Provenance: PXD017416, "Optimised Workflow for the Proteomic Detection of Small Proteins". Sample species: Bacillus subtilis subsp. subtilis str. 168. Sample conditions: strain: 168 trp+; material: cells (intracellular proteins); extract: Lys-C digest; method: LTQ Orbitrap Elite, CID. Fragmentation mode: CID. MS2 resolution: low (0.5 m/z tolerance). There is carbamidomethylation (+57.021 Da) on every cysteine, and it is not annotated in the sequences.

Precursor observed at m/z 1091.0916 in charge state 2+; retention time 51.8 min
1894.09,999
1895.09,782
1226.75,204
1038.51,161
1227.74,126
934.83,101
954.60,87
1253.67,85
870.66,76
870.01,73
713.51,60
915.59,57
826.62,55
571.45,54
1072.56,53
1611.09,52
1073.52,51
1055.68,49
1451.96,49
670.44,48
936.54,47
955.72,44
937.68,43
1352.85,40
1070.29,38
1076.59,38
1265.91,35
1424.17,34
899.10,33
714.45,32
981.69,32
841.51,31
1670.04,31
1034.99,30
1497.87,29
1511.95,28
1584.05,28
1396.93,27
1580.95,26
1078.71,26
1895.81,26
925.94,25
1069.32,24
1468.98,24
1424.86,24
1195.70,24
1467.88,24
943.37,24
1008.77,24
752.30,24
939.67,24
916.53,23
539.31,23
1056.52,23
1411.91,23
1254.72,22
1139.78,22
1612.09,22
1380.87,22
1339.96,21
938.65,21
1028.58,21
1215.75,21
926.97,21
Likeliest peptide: IAEEAGAVAVMALERVPADIR [near certain]
Mods: none
Chemical formula: C94H161N27O30S
Monoisotopic mass: 2180.1623 Da
Precursor mass error: +2.9 ppm
Bond coverage: 6 of 20
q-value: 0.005
Protein's organism: Bacillus subtilis
Neutral mass: 2180.169 Da
Order not shown by the fragments: I1-E3, E4-M11, A12-L13, V16-D19, I20-R21
Identified fragments: 670.44 is y6, 713.51 is a8, 826.62 is y7, 934.83 is y18^2+, 1139.78 is y10, 1226.75 is b13, 1227.74 is b13 isotope, 1253.67 is y11-NH3, 1254.72 is y11-NH3 isotope, 1352.85 is y12-NH3, 1511.95 is b15, 1894.09 is b19, 1895.09 is b19 isotope